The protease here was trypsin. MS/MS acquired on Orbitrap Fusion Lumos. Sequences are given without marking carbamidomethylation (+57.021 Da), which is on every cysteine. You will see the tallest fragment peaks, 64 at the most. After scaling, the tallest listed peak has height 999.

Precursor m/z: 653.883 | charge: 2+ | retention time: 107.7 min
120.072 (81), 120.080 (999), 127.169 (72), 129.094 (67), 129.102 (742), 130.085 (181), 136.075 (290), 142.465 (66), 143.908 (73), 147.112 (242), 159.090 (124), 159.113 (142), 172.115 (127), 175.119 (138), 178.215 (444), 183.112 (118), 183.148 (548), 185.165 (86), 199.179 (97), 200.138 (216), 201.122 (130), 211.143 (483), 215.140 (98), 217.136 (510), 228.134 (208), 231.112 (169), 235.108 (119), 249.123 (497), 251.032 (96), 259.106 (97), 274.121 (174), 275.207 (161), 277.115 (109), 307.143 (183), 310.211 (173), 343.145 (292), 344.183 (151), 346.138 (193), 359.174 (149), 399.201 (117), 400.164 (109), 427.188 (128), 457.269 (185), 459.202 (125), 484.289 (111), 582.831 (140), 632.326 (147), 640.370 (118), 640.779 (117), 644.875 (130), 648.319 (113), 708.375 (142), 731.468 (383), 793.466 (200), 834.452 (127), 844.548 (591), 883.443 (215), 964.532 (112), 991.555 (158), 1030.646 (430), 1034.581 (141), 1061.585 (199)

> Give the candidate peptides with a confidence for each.
#1 EFSVLTELLKK | near certain

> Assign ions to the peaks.
147.112  y1
275.207  y2
731.468  y6
844.548  y7
1030.646  y9
277.115  b2
129.102  y1-H2O
130.085  y1-NH3
259.106  b2-H2O
346.138  b3-H2O
249.123  a2
644.875  precursor-H2O++
344.183  internal LTE
120.080  immonium F

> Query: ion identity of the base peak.
m/z 120.080 represents immonium F, namely the immonium ion of phenylalanine.